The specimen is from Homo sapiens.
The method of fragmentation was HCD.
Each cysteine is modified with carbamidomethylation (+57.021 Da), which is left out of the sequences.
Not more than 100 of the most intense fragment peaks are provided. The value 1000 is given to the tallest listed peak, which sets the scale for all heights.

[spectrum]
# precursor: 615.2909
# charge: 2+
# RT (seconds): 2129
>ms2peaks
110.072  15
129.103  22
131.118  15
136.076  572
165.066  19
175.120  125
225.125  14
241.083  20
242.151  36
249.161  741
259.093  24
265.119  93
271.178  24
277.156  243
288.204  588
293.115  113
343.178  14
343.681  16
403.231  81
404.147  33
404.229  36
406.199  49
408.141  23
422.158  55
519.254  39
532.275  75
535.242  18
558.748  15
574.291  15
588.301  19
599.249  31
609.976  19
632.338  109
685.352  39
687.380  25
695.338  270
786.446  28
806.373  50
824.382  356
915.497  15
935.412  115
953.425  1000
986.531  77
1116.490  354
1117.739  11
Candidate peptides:
  IYEEYEDIR - 99%
Mods: none | Theoretical neutral mass: 1228.5612 Da | Mass error: +4.9 ppm | Intensity explained: 89% | Backbone bonds with an ion: 8 of 8 | Protein's organism: Homo sapiens | Observed mass: 1228.567 Da | Order not fixed by the main ion series: none
Assigned peaks: 136.076 -> Imm-Y; 175.120 -> y1; 241.083 -> int. EE-H2O; 249.161 -> a2; 259.093 -> int. EE; 265.119 -> int. YE-CO; 271.178 -> y2-NH3; 277.156 -> b2; 288.204 -> y2; 293.115 -> int. YE; 403.231 -> y3; 404.147 -> int. YEE-H2O; 406.199 -> b3; 408.141 -> int. YED; 422.158 -> int. YEE; 532.275 -> y4; 535.242 -> b4; 558.748 -> y8²⁺; 695.338 -> y5; 806.373 -> y6-H2O; 824.382 -> y6; 935.412 -> y7-H2O; 953.425 -> y7; 1116.490 -> y8